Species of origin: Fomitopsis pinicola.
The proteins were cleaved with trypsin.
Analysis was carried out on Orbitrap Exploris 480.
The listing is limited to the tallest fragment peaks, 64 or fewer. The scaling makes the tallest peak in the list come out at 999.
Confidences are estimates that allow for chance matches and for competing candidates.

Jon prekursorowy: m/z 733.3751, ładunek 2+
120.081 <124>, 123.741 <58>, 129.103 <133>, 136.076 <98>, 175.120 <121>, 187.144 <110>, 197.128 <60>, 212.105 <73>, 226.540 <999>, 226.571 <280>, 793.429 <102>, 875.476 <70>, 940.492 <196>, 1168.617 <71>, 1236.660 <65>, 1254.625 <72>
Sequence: NPSNLFYQIVDR
ID confidence: 90%
Modifications: none
Theoretical neutral mass: 1464.7361 Da
Precursor error: -0.3 ppm
Bond coverage: 4 of 11
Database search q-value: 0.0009
Residues the ladder does not order: N1-P2, S3-L5, Y7-D11
Fragment annotation: 120.081: immonium F, 136.076: immonium Y, 175.120: y1, 212.105: b2, 793.429: y6, 940.492: y7, 1236.660: y10-H2O, 1254.625: y10